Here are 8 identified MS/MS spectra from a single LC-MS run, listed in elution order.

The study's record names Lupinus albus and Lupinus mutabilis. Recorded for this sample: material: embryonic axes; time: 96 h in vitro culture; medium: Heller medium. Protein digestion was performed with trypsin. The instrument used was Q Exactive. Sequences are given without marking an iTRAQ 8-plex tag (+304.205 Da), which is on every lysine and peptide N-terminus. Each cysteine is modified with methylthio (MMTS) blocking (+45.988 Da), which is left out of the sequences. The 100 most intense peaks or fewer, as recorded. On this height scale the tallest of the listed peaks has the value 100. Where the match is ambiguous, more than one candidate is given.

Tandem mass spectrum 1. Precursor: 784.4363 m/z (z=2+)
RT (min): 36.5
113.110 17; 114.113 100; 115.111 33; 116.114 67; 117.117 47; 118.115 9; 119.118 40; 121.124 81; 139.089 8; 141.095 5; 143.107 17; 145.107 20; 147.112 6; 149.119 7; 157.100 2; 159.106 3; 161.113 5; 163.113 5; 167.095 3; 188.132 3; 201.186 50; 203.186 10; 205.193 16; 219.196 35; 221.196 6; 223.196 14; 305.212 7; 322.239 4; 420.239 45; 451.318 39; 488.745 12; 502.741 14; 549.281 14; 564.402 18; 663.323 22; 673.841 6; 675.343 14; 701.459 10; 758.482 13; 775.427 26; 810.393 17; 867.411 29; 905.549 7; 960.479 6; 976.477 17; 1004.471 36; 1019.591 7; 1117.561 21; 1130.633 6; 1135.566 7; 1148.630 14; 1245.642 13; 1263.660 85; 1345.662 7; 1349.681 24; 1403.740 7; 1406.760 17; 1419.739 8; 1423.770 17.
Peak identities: 451.318 is y1 +K; 564.402 is y2 +L; 701.459 is y3 +H; 758.482 is y4 +G; 905.549 is y5 +F; 1019.591 is y6 +N; 1148.630 is y7 +E; 420.239 is b1 +D; 549.281 is b2 +E; 663.323 is b3 +N; 810.393 is b4 +F; 867.411 is b5 +G; 1004.471 is b6 +H; 502.741 is b6++; 1117.561 is b7 +L; 1130.633 is y7-H2O; 976.477 is a6; 775.427 is precursor-H2O++; 305.212 is cleaved tag; 113.110 is tag reporter; 114.113 is tag reporter; 115.111 is tag reporter; 116.114 is tag reporter; 117.117 is tag reporter; 118.115 is tag reporter; 119.118 is tag reporter
Candidate peptides:
1) DENFGHLK (confidence 99%)
Formula: C56[13C]14H110N18[15N]2O20
Theoretical neutral mass: 1566.8616 Da
Error: -2.2 ppm
Explained intensity: 56%
Stretches of unproven order: none

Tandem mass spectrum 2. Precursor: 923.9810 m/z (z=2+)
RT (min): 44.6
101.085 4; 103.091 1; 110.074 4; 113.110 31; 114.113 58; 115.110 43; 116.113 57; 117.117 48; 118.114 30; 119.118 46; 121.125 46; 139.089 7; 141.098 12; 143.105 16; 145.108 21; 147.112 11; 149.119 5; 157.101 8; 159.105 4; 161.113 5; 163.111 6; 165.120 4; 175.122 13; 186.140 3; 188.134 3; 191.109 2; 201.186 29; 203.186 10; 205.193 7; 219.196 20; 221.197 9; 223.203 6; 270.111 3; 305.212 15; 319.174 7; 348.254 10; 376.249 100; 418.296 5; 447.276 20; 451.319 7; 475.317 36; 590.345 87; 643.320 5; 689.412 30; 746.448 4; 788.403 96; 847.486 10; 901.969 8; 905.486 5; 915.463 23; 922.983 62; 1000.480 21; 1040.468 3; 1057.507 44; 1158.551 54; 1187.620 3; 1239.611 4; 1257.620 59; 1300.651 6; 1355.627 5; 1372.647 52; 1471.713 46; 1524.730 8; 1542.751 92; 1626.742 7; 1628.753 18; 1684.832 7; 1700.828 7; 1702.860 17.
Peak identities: 175.122 is y1 +R; 319.174 is y3 +GS; 788.403 is y8; 1000.480 is y10 +PD; 1057.507 is y11 +G; 1158.551 is y12 +T; 1257.620 is y13 +V; 1372.647 is y14 +D; 1471.713 is y15 +V; 376.249 is b1 +A; 475.317 is b2 +V; 590.345 is b3 +D; 689.412 is b4 +V; 847.486 is b6 +TG; 1187.620 is b10; 643.320 is y6-NH3; 1040.468 is y11-NH3; 1239.611 is y13-H2O; 1355.627 is y14-NH3; 348.254 is a1; 915.463 is precursor-NH3++; 270.111 is int(GPD); 305.212 is cleaved tag; 113.110 is tag reporter; 114.113 is tag reporter; 115.110 is tag reporter; 116.113 is tag reporter; 117.117 is tag reporter; 118.114 is tag reporter; 119.118 is tag reporter
Candidate peptides:
1) AVDVTGPDGANVQGSR (confidence 99%)
Formula: C69[13C]7H127N24[15N]O28
Theoretical neutral mass: 1845.9488 Da
Error: -0.7 ppm
Explained intensity: 67%
Stretches of unproven order: P7-D8, G9-A10, N11-Q13, G14-S15

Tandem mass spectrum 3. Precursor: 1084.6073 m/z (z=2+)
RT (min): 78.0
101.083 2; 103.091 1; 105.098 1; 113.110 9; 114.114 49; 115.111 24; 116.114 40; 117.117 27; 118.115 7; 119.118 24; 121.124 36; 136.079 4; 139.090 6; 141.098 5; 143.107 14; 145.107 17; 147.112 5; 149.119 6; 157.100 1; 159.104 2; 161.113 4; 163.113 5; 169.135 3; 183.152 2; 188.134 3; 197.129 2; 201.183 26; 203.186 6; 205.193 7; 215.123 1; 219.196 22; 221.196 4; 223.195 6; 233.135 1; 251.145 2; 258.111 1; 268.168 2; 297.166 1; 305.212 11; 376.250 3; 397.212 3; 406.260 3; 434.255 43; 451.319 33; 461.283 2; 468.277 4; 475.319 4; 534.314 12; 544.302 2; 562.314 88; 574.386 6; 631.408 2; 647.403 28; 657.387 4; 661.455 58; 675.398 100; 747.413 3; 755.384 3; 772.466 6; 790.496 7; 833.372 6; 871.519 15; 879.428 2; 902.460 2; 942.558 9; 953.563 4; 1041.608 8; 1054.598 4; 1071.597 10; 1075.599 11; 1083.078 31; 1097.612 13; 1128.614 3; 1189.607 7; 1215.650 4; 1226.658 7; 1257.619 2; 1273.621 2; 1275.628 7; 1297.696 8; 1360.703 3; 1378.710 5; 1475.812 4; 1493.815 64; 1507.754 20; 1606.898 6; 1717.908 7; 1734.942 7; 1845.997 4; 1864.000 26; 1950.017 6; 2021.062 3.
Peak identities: 451.319 is y1 +K; 661.455 is y3 +PL; 790.496 is y4 +E; 953.563 is y5 +Y; 1097.612 is y7 +GS; 1226.658 is y8 +E; 1297.696 is y9 +A; 1493.815 is y11 +PV; 747.413 is y11++; 1606.898 is y12 +I; 1734.942 is y13 +Q; 434.255 is b1 +E; 562.314 is b2 +Q; 675.398 is b3 +I; 871.519 is b5 +PV; 942.558 is b6 +A; 1071.597 is b7 +E; 1128.614 is b8 +G; 1215.650 is b9 +S; 1378.710 is b10 +Y; 1507.754 is b11 +E; 1717.908 is b13 +PL; 1475.812 is y11-H2O; 544.302 is b2-H2O; 657.387 is b3-H2O; 1360.703 is b10-H2O; 406.260 is a1; 534.314 is a2; 647.403 is a3; 1075.599 is precursor-H2O++; 169.135 is int(PV-CO); 197.129 is int(PV); 268.168 is int(PVA); 305.212 is cleaved tag; 113.110 is tag reporter; 114.114 is tag reporter; 115.111 is tag reporter; 116.114 is tag reporter; 117.117 is tag reporter; 118.115 is tag reporter; 119.118 is tag reporter
Candidate peptides:
1) EQIPVAEGSYEPLK (confidence 99%)
Formula: C84[13C]14H158N22[15N]2O30
Theoretical neutral mass: 2167.1986 Da
Error: +0.7 ppm
Explained intensity: 70%
Stretches of unproven order: P4-V5, P12-L13

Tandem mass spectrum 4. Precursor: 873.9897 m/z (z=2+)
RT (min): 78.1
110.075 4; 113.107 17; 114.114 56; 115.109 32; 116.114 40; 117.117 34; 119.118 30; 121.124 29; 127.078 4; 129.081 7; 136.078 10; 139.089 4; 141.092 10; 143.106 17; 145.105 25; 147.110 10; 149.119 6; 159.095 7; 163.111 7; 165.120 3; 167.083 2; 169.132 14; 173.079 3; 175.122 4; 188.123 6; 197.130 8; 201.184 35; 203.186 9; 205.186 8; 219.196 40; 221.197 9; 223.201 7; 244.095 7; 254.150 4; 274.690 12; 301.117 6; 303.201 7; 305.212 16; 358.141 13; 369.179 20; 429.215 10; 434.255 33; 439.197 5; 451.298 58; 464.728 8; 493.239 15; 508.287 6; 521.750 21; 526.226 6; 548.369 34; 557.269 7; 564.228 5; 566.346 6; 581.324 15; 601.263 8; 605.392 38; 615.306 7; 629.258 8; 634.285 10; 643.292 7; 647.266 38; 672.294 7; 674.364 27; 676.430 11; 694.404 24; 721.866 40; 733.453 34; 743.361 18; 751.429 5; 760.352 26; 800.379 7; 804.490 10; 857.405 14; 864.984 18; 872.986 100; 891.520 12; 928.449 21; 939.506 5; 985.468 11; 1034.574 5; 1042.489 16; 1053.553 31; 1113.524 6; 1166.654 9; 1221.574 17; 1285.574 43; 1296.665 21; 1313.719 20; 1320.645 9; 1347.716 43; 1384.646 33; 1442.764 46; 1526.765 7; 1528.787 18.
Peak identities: 566.346 is y2 +DK; 1166.654 is y8; 1313.719 is y9 +F; 434.255 is b1 +E; 581.324 is b2 +F; 694.404 is b3 +L; 751.429 is b4 +G; 939.506 is b6 +TS; 1296.665 is b9 +IED; 1034.574 is b7-H2O; 864.984 is precursor-H2O++; 305.212 is cleaved tag; 113.107 is tag reporter; 114.114 is tag reporter; 115.109 is tag reporter; 116.114 is tag reporter; 117.117 is tag reporter; 119.118 is tag reporter
Candidate peptides:
1) EFLGTSIEDK (confidence 90%)
Formula: C64[13C]14H127N17[15N]2O25
Theoretical neutral mass: 1745.9661 Da
Error: -0.7 ppm
Explained intensity: 24%
Stretches of unproven order: T5-S6, I7-E8

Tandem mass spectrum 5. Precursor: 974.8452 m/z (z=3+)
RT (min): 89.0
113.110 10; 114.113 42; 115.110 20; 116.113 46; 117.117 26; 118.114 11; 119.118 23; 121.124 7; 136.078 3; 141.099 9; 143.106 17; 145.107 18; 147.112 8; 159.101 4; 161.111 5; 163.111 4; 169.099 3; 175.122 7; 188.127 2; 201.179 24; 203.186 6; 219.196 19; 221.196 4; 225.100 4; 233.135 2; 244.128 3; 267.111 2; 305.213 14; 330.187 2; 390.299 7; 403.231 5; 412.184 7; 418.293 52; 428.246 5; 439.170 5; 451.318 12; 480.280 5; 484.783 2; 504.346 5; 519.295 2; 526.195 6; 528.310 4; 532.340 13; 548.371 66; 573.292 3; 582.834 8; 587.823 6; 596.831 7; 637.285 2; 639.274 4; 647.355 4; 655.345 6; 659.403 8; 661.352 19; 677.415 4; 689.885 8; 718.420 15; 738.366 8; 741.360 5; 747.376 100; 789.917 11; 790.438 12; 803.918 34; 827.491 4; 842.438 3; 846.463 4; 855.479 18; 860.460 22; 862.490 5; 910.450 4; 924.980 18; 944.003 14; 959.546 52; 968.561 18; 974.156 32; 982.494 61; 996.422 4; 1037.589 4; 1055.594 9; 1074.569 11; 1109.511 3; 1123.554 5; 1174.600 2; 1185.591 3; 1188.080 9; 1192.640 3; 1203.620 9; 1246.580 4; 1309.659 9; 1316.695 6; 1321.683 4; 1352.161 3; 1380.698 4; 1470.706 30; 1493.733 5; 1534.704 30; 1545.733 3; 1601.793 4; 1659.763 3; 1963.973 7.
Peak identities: 451.318 is y1 +K; 548.371 is y2 +P; 677.415 is y3 +E; 862.490 is y5 +AN; 959.546 is y6 +P; 480.280 is y6++; 1074.569 is y7 +D; 1203.620 is y8 +E; 1316.695 is y9 +L; 532.340 is b2 +NL; 718.420 is b3 +W; 855.479 is b4 +H; 428.246 is b4++; 968.561 is b5 +L; 484.783 is b5++; 1055.594 is b6 +S; 1192.640 is b7 +H; 596.831 is b7++; 1321.683 is b8 +E; 661.352 is b8++; 1493.733 is b10 +GD; 747.376 is b10++; 803.918 is b11++ +I; 860.460 is b12++ +L; 924.980 is b13++ +E; 1963.973 is b14 +D; 982.494 is b14++; 1123.554 is b17++ +PAN; 1188.080 is b18++ +E; 659.403 is y3-H2O; 1185.591 is y8-H2O; 1037.589 is b6-H2O; 519.295 is b6-H2O++; 587.823 is b7-H2O++; 738.366 is b10-H2O++; 504.346 is a2; 225.100 is int(SH); 267.111 is int(HE); 412.184 is int(PANE); 305.213 is cleaved tag; 113.110 is tag reporter; 114.113 is tag reporter; 115.110 is tag reporter; 116.113 is tag reporter; 117.117 is tag reporter; 118.114 is tag reporter; 119.118 is tag reporter
Candidate peptides:
1) NLWHLSHEGDILEDPANEPK (confidence 98%)
Formula: C116[13C]14H200N34[15N]2O40
Theoretical neutral mass: 2921.5133 Da
Error: +0.2 ppm
Explained intensity: 64%
Stretches of unproven order: N1-L2, G9-D10, A16-N17

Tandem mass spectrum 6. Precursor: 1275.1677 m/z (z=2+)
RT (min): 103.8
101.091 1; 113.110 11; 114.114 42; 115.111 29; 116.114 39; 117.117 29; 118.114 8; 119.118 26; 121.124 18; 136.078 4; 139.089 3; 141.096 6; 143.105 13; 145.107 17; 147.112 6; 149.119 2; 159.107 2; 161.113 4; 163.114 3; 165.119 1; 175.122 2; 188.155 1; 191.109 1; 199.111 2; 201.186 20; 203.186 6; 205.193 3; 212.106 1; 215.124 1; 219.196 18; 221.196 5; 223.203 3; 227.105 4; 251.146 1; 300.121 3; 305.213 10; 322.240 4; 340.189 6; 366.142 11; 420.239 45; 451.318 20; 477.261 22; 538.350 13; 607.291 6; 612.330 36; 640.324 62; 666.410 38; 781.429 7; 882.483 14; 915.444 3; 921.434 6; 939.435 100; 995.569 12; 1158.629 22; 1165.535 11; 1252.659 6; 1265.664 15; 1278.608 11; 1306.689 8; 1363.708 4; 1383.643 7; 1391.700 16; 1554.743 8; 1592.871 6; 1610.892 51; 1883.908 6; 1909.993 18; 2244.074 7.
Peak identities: 451.318 is y1 +K; 538.350 is y2 +S; 666.410 is y4 +GA; 781.429 is y5 +D; 882.483 is y6 +T; 995.569 is y7 +L; 1158.629 is y8 +Y; 1610.892 is y12; 1909.993 is y15 +PSD; 420.239 is b1 +D; 477.261 is b2 +G; 640.324 is b3 +Y; 939.435 is b6 +PSD; 1165.535 is b8 +PE; 1278.608 is b9 +L; 1391.700 is b10 +I; 1883.908 is b14; 1592.871 is y12-H2O; 921.434 is b6-H2O; 612.330 is a3; 1363.708 is a10; 300.121 is int(PSD); 340.189 is int(PEL); 136.078 is Y immonium; 305.213 is cleaved tag; 113.110 is tag reporter; 114.114 is tag reporter; 115.111 is tag reporter; 116.114 is tag reporter; 117.117 is tag reporter; 118.114 is tag reporter; 119.118 is tag reporter
Candidate peptides:
1) DGYPSDPELIYLTDGASK (confidence 99%)
Formula: C100[13C]14H177N25[15N]2O38
Theoretical neutral mass: 2548.3158 Da
Error: +2.0 ppm
Explained intensity: 77%
Stretches of unproven order: P4-D6, P7-E8, G15-A16

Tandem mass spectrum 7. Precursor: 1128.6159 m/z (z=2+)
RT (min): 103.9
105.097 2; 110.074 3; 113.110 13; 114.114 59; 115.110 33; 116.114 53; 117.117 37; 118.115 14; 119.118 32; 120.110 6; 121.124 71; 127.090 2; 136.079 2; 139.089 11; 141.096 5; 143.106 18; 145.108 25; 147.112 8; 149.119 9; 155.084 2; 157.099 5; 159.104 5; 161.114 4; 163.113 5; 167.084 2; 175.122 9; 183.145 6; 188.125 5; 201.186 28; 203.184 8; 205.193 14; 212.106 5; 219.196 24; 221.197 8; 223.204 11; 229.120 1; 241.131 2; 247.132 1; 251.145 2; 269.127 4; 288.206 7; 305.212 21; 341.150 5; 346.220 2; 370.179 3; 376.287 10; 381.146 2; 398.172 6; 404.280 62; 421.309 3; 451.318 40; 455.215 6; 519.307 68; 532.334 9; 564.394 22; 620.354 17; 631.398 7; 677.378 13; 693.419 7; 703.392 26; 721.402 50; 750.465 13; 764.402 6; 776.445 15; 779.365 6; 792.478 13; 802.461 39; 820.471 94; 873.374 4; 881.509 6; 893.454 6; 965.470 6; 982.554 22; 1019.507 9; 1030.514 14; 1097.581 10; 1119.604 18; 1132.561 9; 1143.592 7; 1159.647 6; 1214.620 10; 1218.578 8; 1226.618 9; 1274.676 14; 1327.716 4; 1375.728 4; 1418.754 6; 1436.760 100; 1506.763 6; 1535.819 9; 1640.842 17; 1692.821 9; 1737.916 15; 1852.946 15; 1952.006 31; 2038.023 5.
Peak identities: 451.318 is y1 +K; 750.465 is y4 +GEL; 881.509 is y5 +M; 982.554 is y6 +T; 1097.581 is y7 +D; 1226.618 is y8 +E; 1436.760 is y10 +PI; 1535.819 is y11 +V; 1737.916 is y13 +TT; 1852.946 is y14 +D; 404.280 is b1 +V; 519.307 is b2 +D; 620.354 is b3 +T; 721.402 is b4 +T; 820.471 is b5 +V; 1159.647 is b8 +PIE; 1274.676 is b9 +D; 1375.728 is b10 +T; 1506.763 is b11 +M; 1692.821 is b13 +GE; 1418.754 is y10-H2O; 703.392 is b4-H2O; 802.461 is b5-H2O; 376.287 is a1; 792.478 is a5; 1119.604 is precursor-H2O++; 455.215 is int(PIED); 305.212 is cleaved tag; 113.110 is tag reporter; 114.114 is tag reporter; 115.110 is tag reporter; 116.114 is tag reporter; 117.117 is tag reporter; 118.115 is tag reporter; 119.118 is tag reporter; 120.110 is tag reporter
Candidate peptides:
1) VDTTVPIEDTMGELK (confidence 99%)
Formula: C84[13C]14H166N22[15N]2O33S
Theoretical neutral mass: 2255.2180 Da
Error: -0.3 ppm
Explained intensity: 63%
Source protein: NADP-dependent oxidoreductase domain-containing protein (LLUT_LOCUS12324, A0AAV1WQF0)
Residues: 132-146
Stretches of unproven order: P6-I7, G12-E13

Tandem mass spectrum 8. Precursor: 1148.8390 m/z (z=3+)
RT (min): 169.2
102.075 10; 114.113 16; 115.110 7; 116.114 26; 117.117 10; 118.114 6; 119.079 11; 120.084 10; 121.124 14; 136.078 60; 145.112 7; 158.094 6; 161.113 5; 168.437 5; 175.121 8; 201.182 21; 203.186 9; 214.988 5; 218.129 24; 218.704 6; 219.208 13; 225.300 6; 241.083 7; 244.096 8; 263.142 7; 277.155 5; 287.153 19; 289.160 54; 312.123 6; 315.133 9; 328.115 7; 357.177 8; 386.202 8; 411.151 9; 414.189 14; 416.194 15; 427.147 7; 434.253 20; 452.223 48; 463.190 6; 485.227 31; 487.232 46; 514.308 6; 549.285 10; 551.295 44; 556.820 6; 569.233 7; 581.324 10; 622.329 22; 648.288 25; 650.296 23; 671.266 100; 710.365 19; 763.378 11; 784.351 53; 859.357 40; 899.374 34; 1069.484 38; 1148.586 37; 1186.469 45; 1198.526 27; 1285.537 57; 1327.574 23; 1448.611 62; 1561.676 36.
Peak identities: 175.121 is y1 +R; 411.151 is y3 +SC; 671.266 is y5 +PY; 784.351 is y6 +L; 899.374 is y7 +D; 1069.484 is y9 +GI; 1198.526 is y10 +E; 1327.574 is y11 +E; 434.253 is b1 +E; 581.324 is b2 +F; 710.365 is b3 +E; 859.357 is b4 +C; 1186.469 is b7 +PDD; 1285.537 is b8 +V; 1448.611 is b9 +Y; 1561.676 is b10 +I; 158.094 is y1-NH3; 277.155 is int(YI); 315.133 is int(DQA); 328.115 is int(PDD); 357.177 is int(LDQ); 136.078 is Y immonium; 114.113 is tag reporter; 115.110 is tag reporter; 116.114 is tag reporter; 117.117 is tag reporter; 118.114 is tag reporter
Candidate peptides:
1) EFECPDDVYILDQAEEEGIDLPYSCR (confidence 99%)
Formula: C141[13C]7H222N33[15N]O52S4
Theoretical neutral mass: 3443.4860 Da
Error: +2.7 ppm
Explained intensity: 55%
Source protein: Ferredoxin (LLUT_LOCUS26115, A0AAV1XTG9)
Residues: 64-89
Stretches of unproven order: P5-D7, L11-E15, G18-I19, P22-Y23, S24-C25